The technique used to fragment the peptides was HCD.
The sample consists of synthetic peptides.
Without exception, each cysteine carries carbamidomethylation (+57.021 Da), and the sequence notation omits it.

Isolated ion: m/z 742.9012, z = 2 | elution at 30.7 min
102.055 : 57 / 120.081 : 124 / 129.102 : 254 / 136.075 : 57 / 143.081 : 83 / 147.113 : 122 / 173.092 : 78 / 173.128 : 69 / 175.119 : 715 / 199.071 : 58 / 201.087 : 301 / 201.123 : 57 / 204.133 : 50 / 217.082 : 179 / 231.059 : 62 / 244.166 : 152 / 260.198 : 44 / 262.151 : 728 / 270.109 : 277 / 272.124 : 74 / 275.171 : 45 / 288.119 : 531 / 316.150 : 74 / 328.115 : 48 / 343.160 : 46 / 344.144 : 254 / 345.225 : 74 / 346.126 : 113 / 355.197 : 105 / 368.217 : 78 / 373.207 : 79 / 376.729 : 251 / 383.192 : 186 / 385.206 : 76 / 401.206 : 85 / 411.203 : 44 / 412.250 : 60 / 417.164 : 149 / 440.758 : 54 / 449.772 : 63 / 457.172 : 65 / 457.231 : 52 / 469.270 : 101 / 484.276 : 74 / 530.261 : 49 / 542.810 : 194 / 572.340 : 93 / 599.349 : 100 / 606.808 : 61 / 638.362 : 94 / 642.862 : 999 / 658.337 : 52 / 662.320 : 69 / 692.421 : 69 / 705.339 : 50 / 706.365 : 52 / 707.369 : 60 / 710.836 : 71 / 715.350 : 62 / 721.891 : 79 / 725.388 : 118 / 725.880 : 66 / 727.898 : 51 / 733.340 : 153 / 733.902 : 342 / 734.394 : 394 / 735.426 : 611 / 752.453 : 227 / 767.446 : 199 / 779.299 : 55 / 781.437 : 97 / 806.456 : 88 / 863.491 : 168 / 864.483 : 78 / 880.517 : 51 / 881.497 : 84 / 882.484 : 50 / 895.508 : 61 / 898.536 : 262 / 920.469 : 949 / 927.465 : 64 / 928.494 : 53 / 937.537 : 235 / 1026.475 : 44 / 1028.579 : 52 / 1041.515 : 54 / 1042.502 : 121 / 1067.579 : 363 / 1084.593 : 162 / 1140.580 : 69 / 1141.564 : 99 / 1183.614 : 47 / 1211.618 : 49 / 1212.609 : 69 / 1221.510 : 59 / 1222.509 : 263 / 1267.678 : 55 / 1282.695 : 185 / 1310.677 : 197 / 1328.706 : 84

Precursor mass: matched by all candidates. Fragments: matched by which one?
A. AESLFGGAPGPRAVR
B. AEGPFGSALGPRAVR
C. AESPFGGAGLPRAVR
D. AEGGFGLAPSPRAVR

(A)

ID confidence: very high
Assignments: 102.055 immonium E; 120.081 immonium F; 173.092 a2; 173.128 int SL-CO; 175.119 y1; 199.071 int ES-H2O; 201.087 b2; 201.123 int SL; 217.082 int ES; 270.109 b3-H2O; 288.119 b3; 345.225 y3; 368.217 y7-NH3++; 373.207 a4; 376.729 y7++; 383.192 b4-H2O; 401.206 b4; 412.250 y8++; 440.758 y9++; 469.270 y10++; 530.261 b5-H2O; 542.810 y11++; 599.349 y12++; 638.362 y6-NH3; 642.862 y13++; 662.320 b7; 715.350 b8-H2O; 733.340 b8; 733.902 prec-H2O++; 734.394 prec-NH3++; 735.426 y7-NH3; 752.453 y7; 806.456 y8-NH3; 863.491 y9-NH3; 880.517 y9; 937.537 y10; 1067.579 y11-NH3; 1084.593 y11; 1140.580 b12; 1183.614 a13; 1211.618 b13; 1267.678 y13-NH3; 1282.695 a14; 1310.677 b14